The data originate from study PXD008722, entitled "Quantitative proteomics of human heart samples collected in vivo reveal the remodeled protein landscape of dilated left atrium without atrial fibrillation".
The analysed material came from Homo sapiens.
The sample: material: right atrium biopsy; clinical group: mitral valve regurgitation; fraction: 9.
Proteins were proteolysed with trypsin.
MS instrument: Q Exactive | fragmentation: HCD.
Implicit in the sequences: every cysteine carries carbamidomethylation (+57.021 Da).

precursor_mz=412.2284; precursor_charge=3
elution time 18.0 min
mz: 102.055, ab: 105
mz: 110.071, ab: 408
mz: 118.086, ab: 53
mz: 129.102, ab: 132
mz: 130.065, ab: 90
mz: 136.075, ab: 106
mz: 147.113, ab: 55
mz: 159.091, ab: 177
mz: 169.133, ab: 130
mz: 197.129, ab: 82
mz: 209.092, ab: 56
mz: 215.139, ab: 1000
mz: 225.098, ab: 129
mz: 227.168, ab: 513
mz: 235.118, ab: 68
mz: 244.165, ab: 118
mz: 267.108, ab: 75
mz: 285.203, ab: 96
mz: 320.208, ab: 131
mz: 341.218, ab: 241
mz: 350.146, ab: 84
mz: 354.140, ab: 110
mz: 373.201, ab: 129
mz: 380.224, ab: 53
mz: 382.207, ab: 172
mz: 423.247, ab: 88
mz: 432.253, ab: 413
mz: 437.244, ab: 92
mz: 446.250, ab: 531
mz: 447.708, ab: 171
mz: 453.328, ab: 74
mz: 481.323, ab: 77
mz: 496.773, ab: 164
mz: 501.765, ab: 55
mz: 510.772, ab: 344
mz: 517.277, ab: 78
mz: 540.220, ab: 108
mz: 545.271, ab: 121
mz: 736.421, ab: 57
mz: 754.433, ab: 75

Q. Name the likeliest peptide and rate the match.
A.
1. RKPVWSHEPV [near certain, 99%]

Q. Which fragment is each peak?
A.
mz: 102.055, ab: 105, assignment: E immonium
mz: 110.071, ab: 408, assignment: H immonium
mz: 118.086, ab: 53, assignment: y1
mz: 129.102, ab: 132, assignment: ?
mz: 130.065, ab: 90, assignment: ?
mz: 136.075, ab: 106, assignment: ?
mz: 147.113, ab: 55, assignment: ?
mz: 159.091, ab: 177, assignment: W immonium
mz: 169.133, ab: 130, assignment: ?
mz: 197.129, ab: 82, assignment: y2-H2O
mz: 209.092, ab: 56, assignment: ?
mz: 215.139, ab: 1000, assignment: y2
mz: 225.098, ab: 129, assignment: SH internal
mz: 227.168, ab: 513, assignment: ?
mz: 235.118, ab: 68, assignment: ?
mz: 244.165, ab: 118, assignment: ?
mz: 267.108, ab: 75, assignment: HE internal
mz: 285.203, ab: 96, assignment: b2
mz: 320.208, ab: 131, assignment: ?
mz: 341.218, ab: 241, assignment: ?
mz: 350.146, ab: 84, assignment: ?
mz: 354.140, ab: 110, assignment: SHE internal
mz: 373.201, ab: 129, assignment: ?
mz: 380.224, ab: 53, assignment: ?
mz: 382.207, ab: 172, assignment: ?
mz: 423.247, ab: 88, assignment: ?
mz: 432.253, ab: 413, assignment: ?
mz: 437.244, ab: 92, assignment: b7-H2O^2
mz: 446.250, ab: 531, assignment: b7^2
mz: 447.708, ab: 171, assignment: ?
mz: 453.328, ab: 74, assignment: a4
mz: 481.323, ab: 77, assignment: b4
mz: 496.773, ab: 164, assignment: ?
mz: 501.765, ab: 55, assignment: b8-H2O^2
mz: 510.772, ab: 344, assignment: b8^2
mz: 517.277, ab: 78, assignment: ?
mz: 540.220, ab: 108, assignment: WSHE internal
mz: 545.271, ab: 121, assignment: ?
mz: 736.421, ab: 57, assignment: b6-H2O
mz: 754.433, ab: 75, assignment: b6

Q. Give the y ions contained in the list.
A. y1 and y2.